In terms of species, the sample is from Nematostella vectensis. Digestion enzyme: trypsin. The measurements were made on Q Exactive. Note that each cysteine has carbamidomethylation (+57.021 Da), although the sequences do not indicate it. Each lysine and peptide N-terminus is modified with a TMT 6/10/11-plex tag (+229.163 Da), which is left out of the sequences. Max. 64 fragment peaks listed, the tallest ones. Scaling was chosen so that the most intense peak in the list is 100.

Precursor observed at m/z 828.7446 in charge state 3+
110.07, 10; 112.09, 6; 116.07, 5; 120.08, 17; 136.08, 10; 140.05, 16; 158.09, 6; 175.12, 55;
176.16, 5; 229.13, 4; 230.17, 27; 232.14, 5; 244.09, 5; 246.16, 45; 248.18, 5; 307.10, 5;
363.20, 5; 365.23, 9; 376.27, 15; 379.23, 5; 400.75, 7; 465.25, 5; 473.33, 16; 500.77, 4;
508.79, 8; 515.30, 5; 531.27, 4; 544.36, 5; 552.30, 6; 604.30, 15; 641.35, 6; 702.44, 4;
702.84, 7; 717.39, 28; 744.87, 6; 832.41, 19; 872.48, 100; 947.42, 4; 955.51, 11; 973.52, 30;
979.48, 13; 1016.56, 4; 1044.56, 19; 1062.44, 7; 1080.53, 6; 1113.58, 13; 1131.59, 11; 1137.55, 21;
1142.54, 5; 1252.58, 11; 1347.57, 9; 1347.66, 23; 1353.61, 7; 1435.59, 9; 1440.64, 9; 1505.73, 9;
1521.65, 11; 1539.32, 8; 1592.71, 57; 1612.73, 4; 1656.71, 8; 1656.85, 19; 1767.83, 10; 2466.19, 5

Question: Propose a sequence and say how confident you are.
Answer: RGTGGVDTASTDGTFDISNLDR, almost certain, 99%

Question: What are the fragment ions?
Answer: 112.09 R-17 immonium; 120.08 F immonium; 158.09 y1-17; 175.12 y1; 230.17 tag ion; 379.23 b6^2; 604.30 y5; 641.35 b5-17; 702.84 b13^2; 717.39 y6; 832.41 y7; 872.48 b7; 955.51 b8-18; 973.52 b8; 979.48 y8; 1016.56 a9; 1044.56 b9; 1080.53 y9; 1113.58 b10-18; 1131.59 b10; 1137.55 y10; 1252.58 y11; 1347.66 b12; 1353.61 y12; 1440.64 y13; 1505.73 b14; 1612.73 y15; 1767.83 b16

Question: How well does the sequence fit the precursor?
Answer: Expected m/z 828.7436; deviation +1.1 ppm.

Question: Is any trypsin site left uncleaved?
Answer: 1 missed: after R1.